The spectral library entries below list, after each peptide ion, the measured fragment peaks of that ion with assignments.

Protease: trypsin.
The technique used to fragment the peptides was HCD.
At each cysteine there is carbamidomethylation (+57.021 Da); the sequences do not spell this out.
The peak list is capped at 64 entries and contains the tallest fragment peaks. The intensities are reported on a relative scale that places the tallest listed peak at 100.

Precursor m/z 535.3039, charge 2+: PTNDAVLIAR
143.117 10
147.112 2
153.102 2
161.551 2
167.402 2
171.113 52 a2
175.107 2
175.119 21 y1
180.063 3
181.097 6 b2-18
199.107 23 b2
229.129 4 y2-17
243.095 9
246.156 11 y2
247.108 3
265.117 3
301.114 6 int. NDA
313.152 3 b3
315.950 2
331.125 5 int. TND
357.140 3
359.240 14 y3
385.132 3
400.182 9 a4
402.161 3 int. TNDA
428.179 12 b4
472.322 38 y4
482.187 4 b5-17
499.211 4 b5
561.133 3
571.390 33 y5
598.282 4 b6
642.427 50 y6
674.029 3
757.456 33 y7
854.488 9
871.499 100 y8
882.470 4
954.537 6 y9-18
955.534 14
972.545 88 y9
982.536 5
984.521 4
1001.318 3
ID confidence: firm, 99%

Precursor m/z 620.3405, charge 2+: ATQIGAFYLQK
145.097 15 a2
147.113 26 y1
155.081 46 b2-18
170.060 5
172.108 8
173.092 16 b2
175.119 6
183.112 5
185.165 39
196.145 8
197.128 20
201.123 18
204.134 6
212.103 14 int. TQ-18
213.159 18
214.155 17 int. QI-28
230.113 14 int. TQ
234.123 6
240.098 8
242.149 19 int. QI
243.094 8
257.161 17 y2-18
258.144 32 y2-17
275.171 27 y2
276.134 23 int. GAF
282.144 5
283.140 75 b3-18
301.150 30 b3
314.133 14
319.162 5
353.180 7
388.255 30 y3
405.215 7 y7-17^2
437.203 17
439.198 27 int. GAFY
492.237 6
500.252 7
507.256 6
513.761 5
524.288 7 b6-18
525.293 26
527.760 15
528.259 21
551.322 27 y4
552.286 19
553.279 5
609.298 6
643.314 8
663.327 7
676.320 6
698.388 17 y5
741.363 8
769.422 18 y6
826.444 100 y7
830.426 7
847.419 5
860.428 13
909.462 6
922.462 5
939.530 60 y8
941.519 6
1050.565 20 y9-17
1067.591 7 y9
1078.562 7
ID confidence: firm, 99%